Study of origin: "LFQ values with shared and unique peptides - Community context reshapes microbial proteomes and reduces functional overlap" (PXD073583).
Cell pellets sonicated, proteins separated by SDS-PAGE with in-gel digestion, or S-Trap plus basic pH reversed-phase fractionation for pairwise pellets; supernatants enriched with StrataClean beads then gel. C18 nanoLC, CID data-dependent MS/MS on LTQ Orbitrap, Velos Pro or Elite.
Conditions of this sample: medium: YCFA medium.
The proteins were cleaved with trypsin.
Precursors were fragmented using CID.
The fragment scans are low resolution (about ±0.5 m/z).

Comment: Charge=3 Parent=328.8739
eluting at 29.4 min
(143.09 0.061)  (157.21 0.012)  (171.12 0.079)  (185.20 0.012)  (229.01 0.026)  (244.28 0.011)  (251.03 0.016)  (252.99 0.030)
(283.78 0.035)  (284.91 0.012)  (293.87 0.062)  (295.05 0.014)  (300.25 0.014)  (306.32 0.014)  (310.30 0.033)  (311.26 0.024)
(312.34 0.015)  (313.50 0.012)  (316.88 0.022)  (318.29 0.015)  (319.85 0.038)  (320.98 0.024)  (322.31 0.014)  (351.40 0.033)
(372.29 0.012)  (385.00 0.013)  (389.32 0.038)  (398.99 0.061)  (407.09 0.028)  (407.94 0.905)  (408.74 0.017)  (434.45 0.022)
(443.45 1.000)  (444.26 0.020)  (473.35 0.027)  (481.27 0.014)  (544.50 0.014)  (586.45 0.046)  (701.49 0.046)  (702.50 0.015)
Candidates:
* VAIDLTKPK, very high
Elemental formula: C45H81N11O13 | Monoisotopic mass: 983.6015 Da | Mass error: -1.7 ppm | Source protein: Elongation factor G (SAMN02745229_02341, A0A1M5ZJ88) | Residues: 464-472 | Protein's organism: Butyrivibrio fibrisolvens | Order taken from the database: T6-K9
Labelled peaks:
473.35 y4
586.45 y5
293.87 y5(2+)
701.49 y6
351.40 y6(2+)
407.94 y7(2+)
443.45 y8(2+)
171.12 b2
702.50 y6 13C